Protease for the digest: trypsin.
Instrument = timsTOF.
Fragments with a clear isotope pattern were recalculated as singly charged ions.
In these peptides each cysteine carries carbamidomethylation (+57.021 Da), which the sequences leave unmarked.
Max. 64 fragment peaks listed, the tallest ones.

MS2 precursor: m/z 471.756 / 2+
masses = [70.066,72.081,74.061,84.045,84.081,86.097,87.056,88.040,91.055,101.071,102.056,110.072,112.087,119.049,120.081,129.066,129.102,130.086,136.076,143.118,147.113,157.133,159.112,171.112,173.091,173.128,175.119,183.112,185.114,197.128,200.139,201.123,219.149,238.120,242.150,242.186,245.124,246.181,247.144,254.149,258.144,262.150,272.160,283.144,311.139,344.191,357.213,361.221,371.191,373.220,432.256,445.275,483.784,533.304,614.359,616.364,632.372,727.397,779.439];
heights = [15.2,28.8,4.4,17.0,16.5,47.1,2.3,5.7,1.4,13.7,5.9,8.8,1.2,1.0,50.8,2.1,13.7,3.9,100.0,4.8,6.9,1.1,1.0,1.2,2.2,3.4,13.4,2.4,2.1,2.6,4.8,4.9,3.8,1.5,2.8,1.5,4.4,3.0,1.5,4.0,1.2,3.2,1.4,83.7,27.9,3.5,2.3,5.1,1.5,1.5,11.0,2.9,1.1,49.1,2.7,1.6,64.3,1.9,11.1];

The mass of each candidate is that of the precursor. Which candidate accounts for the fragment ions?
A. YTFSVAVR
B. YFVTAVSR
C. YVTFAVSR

B, peptide YFVTAVSR. The b and y ion matches total 2 for A, 8 for B and 5 for C.

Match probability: 0.99
Ion assignments:
* 175.119 = y1
* 262.150 = y2
* 361.221 = y3
* 432.256 = y4
* 533.304 = y5
* 632.372 = y6
* 779.439 = y7
* 311.139 = b2
* 245.124 = y2-NH3
* 344.191 = y3-NH3
* 614.359 = y6-H2O
* 283.144 = a2
* 143.118 = int. AV-CO
* 171.112 = int. AV
* 173.091 = int. TA
* 173.128 = int. VT-CO
* 183.112 = int. VT-H2O
* 201.123 = int. VT
* 219.149 = int. FV-CO
* 247.144 = int. FV
* 254.149 = int. VTA-H2O
* 258.144 = int. AVS
* 272.160 = int. VTA
* 72.081 = immonium V
* 74.061 = immonium T
* 112.087 = immonium R-NH3
* 120.081 = immonium F
* 136.076 = immonium Y